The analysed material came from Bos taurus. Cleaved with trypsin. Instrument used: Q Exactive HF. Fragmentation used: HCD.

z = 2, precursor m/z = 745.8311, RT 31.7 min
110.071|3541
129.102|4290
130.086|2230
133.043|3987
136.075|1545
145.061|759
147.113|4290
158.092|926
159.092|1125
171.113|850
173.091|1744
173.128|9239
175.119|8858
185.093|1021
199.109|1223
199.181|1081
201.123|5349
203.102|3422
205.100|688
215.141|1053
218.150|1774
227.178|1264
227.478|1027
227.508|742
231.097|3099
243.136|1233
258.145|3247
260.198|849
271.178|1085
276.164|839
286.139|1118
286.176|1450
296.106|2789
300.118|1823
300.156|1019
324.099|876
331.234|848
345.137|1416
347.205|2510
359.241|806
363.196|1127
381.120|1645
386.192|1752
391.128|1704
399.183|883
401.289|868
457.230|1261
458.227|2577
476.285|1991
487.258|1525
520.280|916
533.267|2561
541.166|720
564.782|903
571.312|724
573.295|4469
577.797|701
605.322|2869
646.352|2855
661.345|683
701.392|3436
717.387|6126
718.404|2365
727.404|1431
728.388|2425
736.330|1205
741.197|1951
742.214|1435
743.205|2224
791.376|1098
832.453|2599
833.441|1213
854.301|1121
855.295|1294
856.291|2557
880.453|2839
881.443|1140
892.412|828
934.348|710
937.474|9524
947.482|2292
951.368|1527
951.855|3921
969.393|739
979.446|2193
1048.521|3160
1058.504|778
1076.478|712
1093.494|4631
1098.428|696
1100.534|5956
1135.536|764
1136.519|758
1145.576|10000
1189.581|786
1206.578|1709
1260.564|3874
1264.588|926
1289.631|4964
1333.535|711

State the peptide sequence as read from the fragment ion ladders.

With m/z 745.8311 and charge 2+, the precursor has a neutral mass of 1489.648 Da.

y ladder as read from the C-terminus, with water plus a proton (19.018) as the base:
y1 175.119: +156.101 = R
y2 276.164: +101.045 = T
y3 347.205: +71.041 = A
y ion 533.267: +186.062 = perhaps W, or A + D, or E + G (order unknown)
y ion 646.352: +113.085 = L/I
y ion 717.387: +71.035 = A
y ion 880.453: +163.066 = Y
y ion 937.474: +57.021 = G
y ion 1100.534: +163.060 = Y
y ion 1260.564: +160.030 = C(+57.02)
Subtract the last y ion from the whole peptide (MH+): 230.09 = perhaps E + T, or M + V (order unknown)

b ions: N-terminus first, starting mass one proton (1.007):
b2 231.097: +230.090 = perhaps E + T, or M + V (order unknown)
b3 391.128: +160.031 = C(+57.02)

From these steps alone: [230.090 Da]C[Carbamidomethyl]YGYAL[186.062 Da]ATR. Each L may be isoleucine.

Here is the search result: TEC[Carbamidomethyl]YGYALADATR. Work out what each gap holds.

230.090 Da is TE, whose residues add up to 230.090.
186.062 Da is AD, whose residues add up to 186.064.
Calculated mass 1489.651 Da; observed 1489.648 Da.

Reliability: very high, 99%
Fragment ions: y9 at 937.474 | y1 at 175.119 | y7 at 717.387 | y10 at 1100.534 | C(cam) immonium at 133.043 | y11 at 1260.564 | a2 at 203.102 | b2 at 231.097 | y6 at 646.352 | y8 at 880.453 | y5 at 533.267 | y3 at 347.205 | b3 at 391.128 | int. C[Carbamidomethyl]YG at 381.120 | Y immonium at 136.075 | int. LAD at 300.156 | y1-NH3 at 158.092 | y2 at 276.164
Further peaks fit a co-eluting peptide: SLGSPTDNLELSTR, charge 2, m/z 745.38; its peaks: b2 at 201.123 | b3 at 258.145 | y3 at 363.196 | y4 at 476.285 | y5 at 605.322 | y6 at 718.404 | y7 at 832.453 | y8 at 947.482 | y9 at 1048.521 | y10 at 1145.576 | y12 at 1289.631